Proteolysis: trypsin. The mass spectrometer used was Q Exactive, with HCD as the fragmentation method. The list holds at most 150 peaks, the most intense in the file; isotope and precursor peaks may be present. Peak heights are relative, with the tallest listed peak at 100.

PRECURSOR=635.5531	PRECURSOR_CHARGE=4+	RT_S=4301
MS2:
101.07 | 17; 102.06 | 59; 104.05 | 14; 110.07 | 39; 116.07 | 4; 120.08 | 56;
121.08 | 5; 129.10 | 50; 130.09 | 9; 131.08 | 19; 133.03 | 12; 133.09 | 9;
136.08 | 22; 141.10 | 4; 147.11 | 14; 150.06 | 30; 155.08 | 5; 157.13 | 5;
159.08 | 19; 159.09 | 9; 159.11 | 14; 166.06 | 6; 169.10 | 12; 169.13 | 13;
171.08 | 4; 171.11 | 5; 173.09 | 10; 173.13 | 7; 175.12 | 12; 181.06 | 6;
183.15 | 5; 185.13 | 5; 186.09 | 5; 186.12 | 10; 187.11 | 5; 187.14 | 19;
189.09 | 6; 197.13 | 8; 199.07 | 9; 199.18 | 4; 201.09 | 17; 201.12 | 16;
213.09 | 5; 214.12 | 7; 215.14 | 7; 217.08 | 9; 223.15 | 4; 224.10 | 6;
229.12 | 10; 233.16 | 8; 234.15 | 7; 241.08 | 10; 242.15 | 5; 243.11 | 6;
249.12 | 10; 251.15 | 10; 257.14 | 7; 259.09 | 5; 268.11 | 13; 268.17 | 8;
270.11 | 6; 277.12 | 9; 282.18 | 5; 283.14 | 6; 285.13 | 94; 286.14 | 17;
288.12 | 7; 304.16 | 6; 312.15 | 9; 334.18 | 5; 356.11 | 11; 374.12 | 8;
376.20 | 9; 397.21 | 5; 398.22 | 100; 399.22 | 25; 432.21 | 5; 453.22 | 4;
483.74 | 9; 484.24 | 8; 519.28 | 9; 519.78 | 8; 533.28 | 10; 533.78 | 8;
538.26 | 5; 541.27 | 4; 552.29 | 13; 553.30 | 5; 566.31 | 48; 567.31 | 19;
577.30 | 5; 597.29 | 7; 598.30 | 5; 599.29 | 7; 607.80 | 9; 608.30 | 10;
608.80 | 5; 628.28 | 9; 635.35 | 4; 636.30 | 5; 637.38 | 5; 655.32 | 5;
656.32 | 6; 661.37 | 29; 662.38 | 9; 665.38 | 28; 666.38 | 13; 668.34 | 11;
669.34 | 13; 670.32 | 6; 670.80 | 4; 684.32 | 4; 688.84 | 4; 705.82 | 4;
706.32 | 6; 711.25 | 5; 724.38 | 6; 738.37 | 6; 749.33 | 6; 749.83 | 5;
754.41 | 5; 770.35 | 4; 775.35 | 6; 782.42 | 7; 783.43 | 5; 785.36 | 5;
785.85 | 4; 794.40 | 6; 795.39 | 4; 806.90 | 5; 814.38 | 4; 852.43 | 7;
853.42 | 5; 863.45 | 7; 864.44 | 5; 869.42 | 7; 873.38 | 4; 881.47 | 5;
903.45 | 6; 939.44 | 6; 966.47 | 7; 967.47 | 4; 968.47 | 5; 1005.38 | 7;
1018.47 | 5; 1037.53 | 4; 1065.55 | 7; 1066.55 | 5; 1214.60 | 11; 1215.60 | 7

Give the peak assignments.
150.06  y1 +M
249.12  y2 +V
628.28  y5 +HQN
775.35  y6 +F
903.45  y7 +K
1018.47  y8 +D
1214.60  y10 +PV
607.80  y10²⁺
873.38  y15²⁺
285.13  b2 +FH
398.22  b3 +I
566.31  b5 +PA
665.38  b6 +V
541.27  b10²⁺
599.29  y10-NH3²⁺
656.32  y11-H2O²⁺
785.36  y13-H2O²⁺
863.45  b8-H2O
257.14  a2
637.38  a6
268.17  internal PAV
270.11  internal ESA-H2O
282.18  internal IPA
288.12  internal ESA
312.15  internal DPV
356.11  internal EED-H2O
374.12  internal EED
397.21  internal PAVE
484.24  internal PAVES
724.38  internal PVDKFH
101.07  Q immonium
102.06  E immonium
104.05  M immonium
110.07  H immonium
120.08  F immonium
121.08  F immonium 13C
286.14  b2 13C
399.22  b3 13C
567.31  b5 13C
608.30  y10²⁺ 13C
608.80  y10²⁺ 13C2
666.38  b6 13C
785.85  y13-H2O²⁺ 13C
1215.60  y10 13C

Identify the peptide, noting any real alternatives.
FHIPAVESAEEDPVDKFHQNVM (confident)

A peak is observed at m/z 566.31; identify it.
The peak at m/z 566.31 comes from b5, that is, the first 5 residues (FHIPA), charge 1+.

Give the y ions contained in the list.
y1, y2, y5, y6, y7, y8, y10 and y15.

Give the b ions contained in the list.
b2, b3, b5, b6 and b10.

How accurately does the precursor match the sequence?
Calculation gives m/z 635.5535, hence an error of -0.6 ppm.